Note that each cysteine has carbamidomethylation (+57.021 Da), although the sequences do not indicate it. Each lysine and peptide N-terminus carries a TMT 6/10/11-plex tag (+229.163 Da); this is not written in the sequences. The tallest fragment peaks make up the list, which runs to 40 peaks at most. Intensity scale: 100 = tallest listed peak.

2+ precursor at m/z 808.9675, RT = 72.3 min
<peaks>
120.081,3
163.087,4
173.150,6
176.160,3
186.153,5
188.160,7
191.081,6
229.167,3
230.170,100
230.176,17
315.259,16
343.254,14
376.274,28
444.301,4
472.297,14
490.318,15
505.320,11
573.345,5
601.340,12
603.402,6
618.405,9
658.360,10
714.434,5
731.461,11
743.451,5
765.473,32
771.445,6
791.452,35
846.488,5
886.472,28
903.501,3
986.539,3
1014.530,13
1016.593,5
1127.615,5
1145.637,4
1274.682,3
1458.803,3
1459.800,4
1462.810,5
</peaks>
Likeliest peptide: IEEGLDQINK (very high)
Modifications: only the fixed ones
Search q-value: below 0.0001
Protein match: Synaptosomal-associated protein 23 (SNAP23, O00161)
Organism: Homo sapiens
Neutral mass: 1615.920 Da
Order not fixed by the main ion series: none
Assignments: whole tag = 230.17 | y1 = 376.27 | b6 = 886.47 | a1 = 315.26 | y2 = 490.32 | b2 = 472.30 | b1 = 343.25 | b7 = 1014.53 | b3 = 601.34 | y4 = 731.46 | b4 = 658.36 | b5 = 771.45 | y3 = 603.40 | y7 = 1016.59 | y5 = 846.49 | y4-NH3 = 714.43 | a3 = 573.35 | a5 = 743.45 | b8 = 1127.62 | a2 = 444.30 | y8 = 1145.64 | y9 = 1274.68 | a7 = 986.54

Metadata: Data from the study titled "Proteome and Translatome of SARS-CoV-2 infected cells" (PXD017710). Source species: Homo sapiens. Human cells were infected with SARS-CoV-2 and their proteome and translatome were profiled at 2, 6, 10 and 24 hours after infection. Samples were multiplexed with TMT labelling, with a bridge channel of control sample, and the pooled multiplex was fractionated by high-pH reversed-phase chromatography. Conditions of this sample: run type: fraction series; material: cells; fraction: 3. Digestion: trypsin. The instrument was Q Exactive HF, and the fragmentation method was HCD.